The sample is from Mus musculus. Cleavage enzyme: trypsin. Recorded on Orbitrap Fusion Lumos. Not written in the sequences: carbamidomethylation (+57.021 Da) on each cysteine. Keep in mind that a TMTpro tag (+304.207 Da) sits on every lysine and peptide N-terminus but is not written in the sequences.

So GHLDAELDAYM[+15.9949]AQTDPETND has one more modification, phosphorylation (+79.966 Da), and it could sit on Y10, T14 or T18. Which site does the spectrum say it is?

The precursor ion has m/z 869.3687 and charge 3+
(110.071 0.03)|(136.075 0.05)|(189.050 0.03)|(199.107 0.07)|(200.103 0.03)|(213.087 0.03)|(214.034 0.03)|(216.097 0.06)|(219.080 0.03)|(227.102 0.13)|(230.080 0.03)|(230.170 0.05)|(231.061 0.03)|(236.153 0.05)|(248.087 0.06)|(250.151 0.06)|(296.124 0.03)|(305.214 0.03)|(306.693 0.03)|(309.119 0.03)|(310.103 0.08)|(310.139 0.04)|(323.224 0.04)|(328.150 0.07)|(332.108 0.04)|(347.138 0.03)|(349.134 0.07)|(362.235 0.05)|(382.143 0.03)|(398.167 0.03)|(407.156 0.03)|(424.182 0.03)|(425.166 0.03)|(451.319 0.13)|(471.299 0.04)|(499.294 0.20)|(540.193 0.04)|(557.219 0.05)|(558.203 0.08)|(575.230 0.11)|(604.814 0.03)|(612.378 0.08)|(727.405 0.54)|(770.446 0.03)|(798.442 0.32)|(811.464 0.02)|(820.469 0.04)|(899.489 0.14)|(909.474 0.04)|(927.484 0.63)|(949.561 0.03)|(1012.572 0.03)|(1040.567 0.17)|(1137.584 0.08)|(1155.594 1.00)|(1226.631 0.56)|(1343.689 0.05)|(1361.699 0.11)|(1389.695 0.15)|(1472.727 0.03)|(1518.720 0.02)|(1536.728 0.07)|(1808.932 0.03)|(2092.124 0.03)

The modification is on T14: GHLDAELDAYM[+15.9949]AQT[+79.9663]DPETND. The modification must be on T14, not on Y10, to fit b10 at 1389.695 and b11 at 1536.728. Judged by y3 at 349.134 and y5 at 575.230, the fit is to T14 and not to T18.

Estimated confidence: 99%
Ions assigned: 110.07 = imm H, 136.08 = imm Y, 199.11 = int PE-CO, 200.10 = int AQ, 213.09 = int DP, 216.10 = int TN, 219.08 = int M[+15.9949]A, 227.10 = int PE, 231.06 = y2-NH3, 248.09 = y2, 250.15 = b2²⁺, 305.21 = tag ion, 306.69 = b3²⁺, 310.14 = int PET-H2O, 328.15 = int PET, 332.11 = y3-NH3, 347.14 = int M[+15.9949]AQ, 349.13 = y3, 362.24 = b1, 382.14 = int AYM[+15.9949], 471.30 = a2, 499.29 = b2, 557.22 = y5-H2O, 558.20 = y5-NH3, 575.23 = y5, 604.81 = b9-H2O²⁺, 612.38 = b3, 727.41 = b4, 770.45 = a5, 798.44 = b5, 899.49 = a6, 909.47 = b6-H2O, 927.48 = b6, 1012.57 = a7, 1040.57 = b7, 1137.58 = b8-H2O, 1155.59 = b8, 1226.63 = b9, 1361.70 = a10, 1389.70 = b10, 1472.73 = b11-CH4SO, 1518.72 = b11-H2O, 1536.73 = b11